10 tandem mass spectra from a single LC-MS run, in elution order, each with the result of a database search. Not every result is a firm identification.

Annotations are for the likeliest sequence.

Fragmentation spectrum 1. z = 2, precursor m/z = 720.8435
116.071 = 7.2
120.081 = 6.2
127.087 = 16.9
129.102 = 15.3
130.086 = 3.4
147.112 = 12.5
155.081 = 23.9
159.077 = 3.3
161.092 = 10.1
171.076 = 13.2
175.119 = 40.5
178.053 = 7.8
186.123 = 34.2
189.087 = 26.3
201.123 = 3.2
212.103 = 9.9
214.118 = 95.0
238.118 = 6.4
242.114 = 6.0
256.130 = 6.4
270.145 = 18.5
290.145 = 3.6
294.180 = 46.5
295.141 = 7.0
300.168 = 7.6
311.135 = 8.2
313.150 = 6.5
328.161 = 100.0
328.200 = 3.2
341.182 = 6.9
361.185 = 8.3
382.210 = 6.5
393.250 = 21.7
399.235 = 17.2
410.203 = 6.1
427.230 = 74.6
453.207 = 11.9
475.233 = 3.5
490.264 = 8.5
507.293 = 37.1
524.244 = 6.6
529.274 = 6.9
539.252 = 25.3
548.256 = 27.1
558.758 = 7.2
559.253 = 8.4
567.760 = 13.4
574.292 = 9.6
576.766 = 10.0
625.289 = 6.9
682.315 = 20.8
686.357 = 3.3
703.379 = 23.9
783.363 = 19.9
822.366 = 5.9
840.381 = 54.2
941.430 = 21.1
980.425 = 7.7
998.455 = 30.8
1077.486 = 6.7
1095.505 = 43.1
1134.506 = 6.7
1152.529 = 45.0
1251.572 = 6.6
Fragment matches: y1 +R (175.119) | y2 +D (290.145) | y3 +Y (453.207) | y4 +A (524.244) | y5 +T (625.289) | y6 +G (682.315) | y7 +T (783.363) | y8 +G (840.381) | y9 +T (941.430) | y10 +G (998.455) | y11 +P (1095.505) | y11++ (548.256) | y12 +G (1152.529) | y12++ (576.766) | b2 +ST (189.087) | y8-H2O (822.366) | y11-H2O (1077.486) | y11-H2O++ (539.252) | y12-H2O (1134.506) | y12-H2O++ (567.760) | b2-H2O (171.076) | b3-H2O (270.145) | a2 (161.092) | internal-GP-CO (127.087) | internal-GP (155.081) | internal-GT (159.077) | internal-TV (201.123) | internal-GPG (212.103) | internal-PGT-H2O (238.118) | internal-PGT (256.130) | internal-GPGT (313.150)
ID: STVGPGTGTGTAYDR picked at isotope +1
Certainty: firm
Mods: none | Theoretical neutral mass: 1438.6688 Da | Explained intensity: 47% | Organism: Sus scrofa | Residues whose order the peaks leave open: S1-T2

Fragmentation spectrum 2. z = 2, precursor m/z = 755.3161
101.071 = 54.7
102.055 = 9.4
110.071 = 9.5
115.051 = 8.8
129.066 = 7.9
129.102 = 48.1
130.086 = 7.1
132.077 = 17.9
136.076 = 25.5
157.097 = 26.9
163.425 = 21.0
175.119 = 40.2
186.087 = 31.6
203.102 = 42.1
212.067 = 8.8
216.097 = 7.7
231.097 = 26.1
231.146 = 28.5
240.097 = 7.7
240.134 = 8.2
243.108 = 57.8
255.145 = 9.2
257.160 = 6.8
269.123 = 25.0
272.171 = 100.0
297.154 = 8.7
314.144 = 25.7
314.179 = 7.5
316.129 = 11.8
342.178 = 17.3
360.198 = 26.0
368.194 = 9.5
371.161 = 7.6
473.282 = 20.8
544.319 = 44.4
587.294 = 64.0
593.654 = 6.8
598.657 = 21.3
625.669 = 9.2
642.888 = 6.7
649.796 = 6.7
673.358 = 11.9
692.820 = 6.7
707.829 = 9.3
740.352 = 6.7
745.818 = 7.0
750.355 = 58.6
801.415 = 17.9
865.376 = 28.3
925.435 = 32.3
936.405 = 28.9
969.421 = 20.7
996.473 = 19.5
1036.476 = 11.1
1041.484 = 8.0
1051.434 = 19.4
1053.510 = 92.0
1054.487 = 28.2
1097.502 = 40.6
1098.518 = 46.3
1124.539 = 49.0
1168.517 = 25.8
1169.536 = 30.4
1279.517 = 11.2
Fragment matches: y1 +R (175.119) | y2 +P (272.171) | y4 +PW[+31.9898] (587.294) | y5 +Y (750.355) | y6 +D (865.376) | y7 +A (936.405) | y8 +D (1051.434) | y10 +NN (1279.517) | b2 +TE (231.097) | y2-NH3 (255.145) | a2 (203.102) | imm. E (102.055) | imm. Y (136.076)
ID: TENNDADYPW[+31.9898]PR
Certainty: good
Mods: dioxidation on W10 | Theoretical neutral mass: 1508.6168 Da | Explained intensity: 30% | Residues whose order the peaks leave open: T1-E2, P9-W10

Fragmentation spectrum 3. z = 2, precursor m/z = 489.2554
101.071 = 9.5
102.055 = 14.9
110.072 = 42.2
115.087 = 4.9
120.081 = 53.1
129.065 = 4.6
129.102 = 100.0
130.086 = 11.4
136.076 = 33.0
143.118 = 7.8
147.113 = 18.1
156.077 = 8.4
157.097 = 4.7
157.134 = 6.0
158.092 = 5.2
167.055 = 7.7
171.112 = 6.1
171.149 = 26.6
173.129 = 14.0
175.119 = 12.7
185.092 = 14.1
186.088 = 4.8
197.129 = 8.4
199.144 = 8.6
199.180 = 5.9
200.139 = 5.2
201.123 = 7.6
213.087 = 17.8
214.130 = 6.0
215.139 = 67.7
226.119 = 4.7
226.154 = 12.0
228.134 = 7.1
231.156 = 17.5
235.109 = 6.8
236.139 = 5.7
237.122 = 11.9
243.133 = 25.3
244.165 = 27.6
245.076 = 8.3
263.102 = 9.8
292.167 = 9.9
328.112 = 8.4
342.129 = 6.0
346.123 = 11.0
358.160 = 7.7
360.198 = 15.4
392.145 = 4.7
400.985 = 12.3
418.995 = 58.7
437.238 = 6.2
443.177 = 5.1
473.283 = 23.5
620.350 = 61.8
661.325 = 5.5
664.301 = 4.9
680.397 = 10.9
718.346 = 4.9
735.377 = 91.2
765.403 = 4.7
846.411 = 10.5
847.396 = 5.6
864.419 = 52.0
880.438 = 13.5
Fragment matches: y1 +K (147.113) | y2 +P (244.165) | y7 (880.438) | b2 +PD (213.087) | b3 +E (342.129) | b4 +T (443.177) | y1-H2O (129.102) | y1-NH3 (130.086) | y2-H2O (226.154) | a2 (185.092) | imm. E (102.055) | imm. Y (136.076)
ID: PDETYKPK
Certainty: good
Mods: none | Theoretical neutral mass: 976.4866 Da | Explained intensity: 25% | Residues whose order the peaks leave open: Y5-K6

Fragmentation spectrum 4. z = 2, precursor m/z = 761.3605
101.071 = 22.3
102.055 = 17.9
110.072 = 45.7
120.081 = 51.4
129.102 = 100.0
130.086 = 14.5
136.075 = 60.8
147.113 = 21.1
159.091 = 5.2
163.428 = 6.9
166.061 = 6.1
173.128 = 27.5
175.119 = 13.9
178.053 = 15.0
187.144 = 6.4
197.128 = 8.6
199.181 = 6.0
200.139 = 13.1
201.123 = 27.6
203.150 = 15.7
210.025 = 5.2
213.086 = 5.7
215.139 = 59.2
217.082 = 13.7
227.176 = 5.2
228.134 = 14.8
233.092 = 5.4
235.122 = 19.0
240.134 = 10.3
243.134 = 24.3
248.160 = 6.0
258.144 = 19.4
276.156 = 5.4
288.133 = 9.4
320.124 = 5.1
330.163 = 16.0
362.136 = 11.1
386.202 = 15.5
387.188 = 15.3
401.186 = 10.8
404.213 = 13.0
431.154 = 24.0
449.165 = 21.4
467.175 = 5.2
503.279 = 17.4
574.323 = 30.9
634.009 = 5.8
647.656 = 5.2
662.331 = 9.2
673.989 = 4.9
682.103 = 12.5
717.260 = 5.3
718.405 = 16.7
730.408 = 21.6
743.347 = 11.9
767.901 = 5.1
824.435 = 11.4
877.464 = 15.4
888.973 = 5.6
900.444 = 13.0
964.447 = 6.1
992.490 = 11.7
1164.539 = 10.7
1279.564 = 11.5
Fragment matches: y1 +K (147.113) | y2 +E (276.156) | y3 +Q (404.213) | y4 +V (503.279) | y5 +A (574.323) | y7 +GV (730.408) | y8 +F (877.464) | y9 +D (992.490) | y11 +GN[+0.9840] (1164.539) | y12 +D (1279.564) | b2 +IE (243.134) | y1-H2O (129.102) | y1-NH3 (130.086) | y2-H2O (258.144) | y3-H2O (386.202) | y3-NH3 (387.188) | a2 (215.139) | a3 (330.163) | internal-GVA (228.134) | internal-DFG (320.124) | imm. Q (101.071) | imm. E (102.055) | imm. F (120.081)
ID: IEDGN[+0.9840]DFGVAVQEK
Certainty: good
Mods: deamidation on N5 | Theoretical neutral mass: 1520.6995 Da | Explained intensity: 51% | Residues whose order the peaks leave open: I1-E2, G4-N5, G8-V9

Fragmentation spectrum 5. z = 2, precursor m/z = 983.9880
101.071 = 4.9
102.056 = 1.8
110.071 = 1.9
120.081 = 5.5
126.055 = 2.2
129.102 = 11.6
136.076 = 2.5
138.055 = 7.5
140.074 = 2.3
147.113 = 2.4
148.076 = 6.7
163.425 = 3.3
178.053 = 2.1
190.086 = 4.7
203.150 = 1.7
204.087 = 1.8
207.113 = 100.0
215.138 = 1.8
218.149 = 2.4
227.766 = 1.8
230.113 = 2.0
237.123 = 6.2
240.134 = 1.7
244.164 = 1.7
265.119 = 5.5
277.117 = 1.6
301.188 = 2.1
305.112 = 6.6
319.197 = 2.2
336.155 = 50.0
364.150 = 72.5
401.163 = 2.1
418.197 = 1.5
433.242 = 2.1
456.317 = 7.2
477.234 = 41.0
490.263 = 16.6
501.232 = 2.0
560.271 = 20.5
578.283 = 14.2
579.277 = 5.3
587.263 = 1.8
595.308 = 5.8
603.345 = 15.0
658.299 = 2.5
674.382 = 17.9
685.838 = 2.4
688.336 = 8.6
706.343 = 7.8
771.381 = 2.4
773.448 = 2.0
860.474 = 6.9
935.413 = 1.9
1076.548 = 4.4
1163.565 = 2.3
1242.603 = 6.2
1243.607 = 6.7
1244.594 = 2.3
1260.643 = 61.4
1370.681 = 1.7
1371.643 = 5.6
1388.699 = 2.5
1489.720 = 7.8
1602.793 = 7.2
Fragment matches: -
ID: none found

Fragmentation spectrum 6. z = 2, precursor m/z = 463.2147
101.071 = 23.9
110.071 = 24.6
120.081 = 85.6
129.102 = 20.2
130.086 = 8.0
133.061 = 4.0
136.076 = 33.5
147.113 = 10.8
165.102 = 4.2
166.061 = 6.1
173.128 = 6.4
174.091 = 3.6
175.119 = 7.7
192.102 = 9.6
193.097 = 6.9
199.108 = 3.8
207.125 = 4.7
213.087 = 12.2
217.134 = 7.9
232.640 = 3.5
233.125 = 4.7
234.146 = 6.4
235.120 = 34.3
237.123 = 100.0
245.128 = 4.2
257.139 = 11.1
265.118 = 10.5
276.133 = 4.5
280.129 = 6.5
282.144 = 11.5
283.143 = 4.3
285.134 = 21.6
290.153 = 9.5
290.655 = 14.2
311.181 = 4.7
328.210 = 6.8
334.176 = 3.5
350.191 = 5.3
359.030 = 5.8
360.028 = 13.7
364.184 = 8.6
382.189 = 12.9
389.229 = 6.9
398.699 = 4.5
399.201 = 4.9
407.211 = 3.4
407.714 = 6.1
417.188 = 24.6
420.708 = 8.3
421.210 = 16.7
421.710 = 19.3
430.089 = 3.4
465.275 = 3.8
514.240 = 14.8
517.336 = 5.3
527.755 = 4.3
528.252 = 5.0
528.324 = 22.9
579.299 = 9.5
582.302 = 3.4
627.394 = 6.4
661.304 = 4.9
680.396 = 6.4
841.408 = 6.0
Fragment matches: y1 +N (133.061) | y2 +F (280.129) | y3 +H (417.188) | y4 +P (514.240) | y5 +F (661.304) | b2 +TY (265.118) | a2 (237.123) | internal-FPH (382.189) | imm. H (110.071) | imm. F (120.081) | imm. Y (136.076)
ID: TYFPHFN
Certainty: fair

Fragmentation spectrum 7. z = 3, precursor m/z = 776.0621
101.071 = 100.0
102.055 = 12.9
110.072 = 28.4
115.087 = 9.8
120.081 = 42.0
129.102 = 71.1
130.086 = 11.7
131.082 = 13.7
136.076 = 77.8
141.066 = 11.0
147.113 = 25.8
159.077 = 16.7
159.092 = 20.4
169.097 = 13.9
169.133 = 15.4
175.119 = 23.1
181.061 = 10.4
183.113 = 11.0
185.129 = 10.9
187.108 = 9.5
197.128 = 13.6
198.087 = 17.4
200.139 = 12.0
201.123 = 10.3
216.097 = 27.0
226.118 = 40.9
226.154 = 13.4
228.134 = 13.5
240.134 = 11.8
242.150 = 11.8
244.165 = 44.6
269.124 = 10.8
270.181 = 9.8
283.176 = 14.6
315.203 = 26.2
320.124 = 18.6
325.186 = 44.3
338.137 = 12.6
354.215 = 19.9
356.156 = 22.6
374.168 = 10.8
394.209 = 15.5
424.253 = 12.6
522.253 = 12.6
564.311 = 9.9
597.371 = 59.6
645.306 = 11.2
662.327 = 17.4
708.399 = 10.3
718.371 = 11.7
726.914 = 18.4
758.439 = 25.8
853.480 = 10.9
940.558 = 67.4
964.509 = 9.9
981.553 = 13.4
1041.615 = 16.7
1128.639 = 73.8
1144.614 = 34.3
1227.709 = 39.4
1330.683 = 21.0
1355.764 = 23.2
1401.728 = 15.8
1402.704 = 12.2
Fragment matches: y1 +K (147.113) | y2 +P (244.165) | y3 +A (315.203) | y6 +PGK (597.371) | y8 +QQ (853.480) | y9 +Q (981.553) | y10 +Y (1144.614) | y11 +W (1330.683) | b2 +AS (159.077) | b4 +QS (374.168) | y1-H2O (129.102) | y1-NH3 (130.086) | y2-H2O (226.154) | y5-NH3++ (242.150) | y7-NH3 (708.399) | y9-NH3 (964.509) | b2-H2O (141.066) | b3-H2O (269.124) | b4-H2O (356.156) | a2 (131.082) | internal-PGK (283.176) | internal-SSY-H2O (320.124) | internal-SSY (338.137) | internal-PGKA (354.215) | imm. Q (101.071) | imm. Y (136.076) | imm. W (159.092)
ID: ASQSISSYLGWYQQQPGKAPK picked at isotope +2
Certainty: firm
Mods: none | Theoretical neutral mass: 2323.1597 Da | Explained intensity: 48% | Residues whose order the peaks leave open: A1-S2, Q3-S4, I5-G10, P16-K18

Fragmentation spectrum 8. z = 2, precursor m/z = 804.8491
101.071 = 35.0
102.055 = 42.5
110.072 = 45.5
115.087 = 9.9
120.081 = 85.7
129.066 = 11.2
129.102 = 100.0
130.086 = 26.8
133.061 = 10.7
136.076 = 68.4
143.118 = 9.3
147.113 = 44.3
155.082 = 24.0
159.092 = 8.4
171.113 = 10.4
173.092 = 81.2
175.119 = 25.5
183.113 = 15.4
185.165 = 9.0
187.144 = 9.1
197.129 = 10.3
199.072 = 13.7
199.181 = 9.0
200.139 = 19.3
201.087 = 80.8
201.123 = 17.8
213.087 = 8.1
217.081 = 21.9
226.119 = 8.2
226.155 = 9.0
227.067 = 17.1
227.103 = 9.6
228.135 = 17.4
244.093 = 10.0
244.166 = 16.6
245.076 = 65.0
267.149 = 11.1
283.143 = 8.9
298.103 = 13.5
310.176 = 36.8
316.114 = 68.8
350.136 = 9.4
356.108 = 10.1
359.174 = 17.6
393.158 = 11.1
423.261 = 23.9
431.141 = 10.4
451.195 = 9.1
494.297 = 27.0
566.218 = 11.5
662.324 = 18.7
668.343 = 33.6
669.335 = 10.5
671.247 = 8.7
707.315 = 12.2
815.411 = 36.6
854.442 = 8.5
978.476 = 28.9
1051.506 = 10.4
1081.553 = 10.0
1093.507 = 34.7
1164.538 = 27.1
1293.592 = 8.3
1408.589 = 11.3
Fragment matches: y1 +K (147.113) | y2 +Y (310.176) | y3 +L (423.261) | y4 +A (494.297) | y5 +C[+71.0371] (668.343) | y6 +F (815.411) | y7 +Y (978.476) | y8 +D (1093.507) | y9 +A (1164.538) | y10 +E (1293.592) | b2 +AE (201.087) | b3 +D (316.114) | y1-H2O (129.102) | y1-NH3 (130.086) | b3-H2O (298.103) | a2 (173.092) | internal-ED-CO (217.081) | internal-ED-H2O (227.067) | internal-ED (245.076) | internal-ADY (350.136) | internal-C[+71.0371]AL (359.174) | internal-FC[+71.0371]A (393.158) | internal-DEAD (431.141) | imm. E (102.055) | imm. F (120.081) | imm. Y (136.076)
ID: AEDEADYFC[+71.0371]ALYK
Certainty: good

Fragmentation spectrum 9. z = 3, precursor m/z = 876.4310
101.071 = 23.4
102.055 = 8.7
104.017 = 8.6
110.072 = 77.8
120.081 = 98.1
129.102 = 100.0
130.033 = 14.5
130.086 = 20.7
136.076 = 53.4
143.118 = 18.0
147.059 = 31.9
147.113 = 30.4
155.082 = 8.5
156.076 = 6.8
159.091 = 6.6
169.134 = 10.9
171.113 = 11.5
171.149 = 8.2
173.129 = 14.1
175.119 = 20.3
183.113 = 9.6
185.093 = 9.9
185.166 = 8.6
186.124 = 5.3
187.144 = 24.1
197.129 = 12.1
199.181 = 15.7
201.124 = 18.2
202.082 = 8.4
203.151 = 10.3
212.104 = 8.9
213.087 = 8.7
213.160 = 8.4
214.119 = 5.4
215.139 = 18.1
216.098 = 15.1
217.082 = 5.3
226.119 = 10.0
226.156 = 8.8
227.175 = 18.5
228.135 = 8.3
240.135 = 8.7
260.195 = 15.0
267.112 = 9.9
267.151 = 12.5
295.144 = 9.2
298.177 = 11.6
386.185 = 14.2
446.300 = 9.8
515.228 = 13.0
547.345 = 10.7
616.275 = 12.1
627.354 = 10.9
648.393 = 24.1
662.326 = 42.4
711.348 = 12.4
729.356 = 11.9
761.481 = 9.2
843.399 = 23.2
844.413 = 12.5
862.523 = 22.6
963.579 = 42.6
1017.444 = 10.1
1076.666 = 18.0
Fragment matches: y1 +K (147.113) | y2 +L (260.195) | y4 +SV (446.300) | y5 +T (547.345) | y6 +T (648.393) | y7 +L (761.481) | y8 +T (862.523) | y9 +T (963.579) | y10 +L (1076.666) | b3 +TFH (386.185) | b4 +E (515.228) | b5 +T (616.275) | b6 +L (729.356) | b7 +N (843.399) | b8 +C[+71.0371] (1017.444) | y1-H2O (129.102) | y1-NH3 (130.086) | y4-NH3++ (215.139) | b6-H2O (711.348) | internal-VL-CO (185.166) | internal-VL (213.160) | internal-N[+0.9840]T (217.082) | internal-LN (228.135) | imm. E (102.055) | imm. H (110.072) | imm. F (120.081)
ID: TFHETLNC[+71.0371]C[+71.0371]GSN[+0.9840]TLTTLTTSVLK
Certainty: tentative
Runners-up: TFHETLNC[+71.0371]C[+71.0371]GSNTLTTLTTSVLK picked at isotope +1 [tentative]
The 1 Da shift has two readings: isotope or deamidation.
Organism: Sus scrofa

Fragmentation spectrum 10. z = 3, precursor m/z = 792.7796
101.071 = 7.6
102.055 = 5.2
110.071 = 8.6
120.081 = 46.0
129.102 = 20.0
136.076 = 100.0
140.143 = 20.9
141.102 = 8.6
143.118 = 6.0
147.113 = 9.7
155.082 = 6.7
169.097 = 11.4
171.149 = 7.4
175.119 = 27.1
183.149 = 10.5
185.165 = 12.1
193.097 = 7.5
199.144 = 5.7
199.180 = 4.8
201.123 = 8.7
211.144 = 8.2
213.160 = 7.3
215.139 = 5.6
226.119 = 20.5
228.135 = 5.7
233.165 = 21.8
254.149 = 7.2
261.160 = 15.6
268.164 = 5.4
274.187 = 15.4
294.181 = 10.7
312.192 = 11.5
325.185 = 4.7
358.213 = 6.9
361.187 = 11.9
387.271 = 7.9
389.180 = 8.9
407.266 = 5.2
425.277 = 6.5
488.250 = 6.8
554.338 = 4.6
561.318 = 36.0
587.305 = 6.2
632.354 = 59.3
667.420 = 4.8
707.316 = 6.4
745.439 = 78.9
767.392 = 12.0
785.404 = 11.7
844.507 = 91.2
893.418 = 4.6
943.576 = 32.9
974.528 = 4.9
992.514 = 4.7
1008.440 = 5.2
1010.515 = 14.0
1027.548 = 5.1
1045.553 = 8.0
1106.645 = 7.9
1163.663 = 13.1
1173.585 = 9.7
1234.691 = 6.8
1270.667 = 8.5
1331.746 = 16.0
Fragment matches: y1 +R (175.119) | y2 +V (274.187) | y3 +L (387.271) | y4 +C[+71.0371] (561.318) | y5 +A (632.354) | y6 +I (745.439) | y7 +V (844.507) | y8 +V (943.576) | y9 +Y (1106.645) | y10 +G (1163.663) | y11 +A (1234.691) | y12 +P (1331.746) | b2 +IF (261.160) | b3 +P (358.213) | b10 (1045.553) | b13 +PAG (1270.667) | b5-H2O (554.338) | b6-H2O (667.420) | b10-H2O (1027.548) | a2 (233.165) | internal-PA-CO (141.102) | internal-PA (169.097) | internal-VV-CO (171.149) | internal-PL-CO (183.149) | internal-VI-CO (185.165) | internal-VV (199.144) | internal-PL (211.144) | internal-VI (213.160) | internal-LT (215.139) | internal-PAG (226.119) | internal-PLT-H2O (294.181) | internal-PLT (312.192) | internal-PAGY (389.180) | internal-PLTL (425.277) | internal-PAGYV (488.250) | imm. E (102.055) | imm. F (120.081) | imm. Y (136.076)
ID: IFPLTLGSSEPAGYVVIAC[+71.0371]LVR
Certainty: good

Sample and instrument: Organism(s): Sus scrofa domesticus. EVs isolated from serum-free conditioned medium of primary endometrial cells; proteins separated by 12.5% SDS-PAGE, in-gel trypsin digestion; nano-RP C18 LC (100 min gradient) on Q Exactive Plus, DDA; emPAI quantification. Sample details: strain: primary endometrial cells; material: extracellular vesicles from cell culture medium; medium: DMEM without fetal bovine serum. The proteins had been digested by trypsin.